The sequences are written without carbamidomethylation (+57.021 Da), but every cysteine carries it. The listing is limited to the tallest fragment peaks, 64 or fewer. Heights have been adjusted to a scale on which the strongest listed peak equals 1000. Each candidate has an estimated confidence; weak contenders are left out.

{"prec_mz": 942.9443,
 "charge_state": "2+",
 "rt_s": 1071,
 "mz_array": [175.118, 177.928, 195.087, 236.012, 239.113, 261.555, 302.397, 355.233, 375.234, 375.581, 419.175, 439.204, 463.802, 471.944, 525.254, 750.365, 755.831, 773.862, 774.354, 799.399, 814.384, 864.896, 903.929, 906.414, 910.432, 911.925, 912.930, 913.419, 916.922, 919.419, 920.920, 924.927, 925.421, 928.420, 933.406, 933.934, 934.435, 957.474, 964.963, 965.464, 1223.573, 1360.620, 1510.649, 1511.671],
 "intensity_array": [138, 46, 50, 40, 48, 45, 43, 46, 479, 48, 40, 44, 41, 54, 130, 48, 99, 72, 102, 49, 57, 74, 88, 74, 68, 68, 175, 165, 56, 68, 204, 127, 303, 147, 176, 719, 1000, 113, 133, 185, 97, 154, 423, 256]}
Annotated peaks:
| m/z | ion |
|---|---|
| 175.118 | y1 |
| 375.234 | y3 |
| 799.399 | y7 |
| 957.474 | y9 |
| 1223.573 | y11 |
| 1360.620 | y12 |
| 525.254 | b5 |
| 928.420 | b8 |
| 1510.649 | b14 |
| 755.831 | b14^2+ |
| 750.365 | y13-NH3^2+ |
| 933.934 | p-H2O^2+ |
| 934.435 | p-NH3^2+ |
| 239.113 | int(TH) |
Candidate: HSGSRHHEASTHADISR
Confidence: 90%
Modifications: none
Elemental formula: C75H117N31O27
Calculated monoisotopic mass: 1883.8735 Da
Precursor mass error: +0.3 ppm
Intensity explained: 55%
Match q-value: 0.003
Organism: Homo sapiens
Precursor neutral mass: 1883.874 Da
Residues whose order the peaks leave open: H1-R5, H7-E8, A9-S10, T11-D14, I15-S16

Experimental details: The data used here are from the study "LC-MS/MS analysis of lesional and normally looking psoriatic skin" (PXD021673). The origin of the sample is Homo sapiens. Sample conditions: material: healthy skin; clinical group: healthy volunteer. Proteins were subjected to digestion with trypsin. Spectra were recorded on Q Exactive using HCD fragmentation.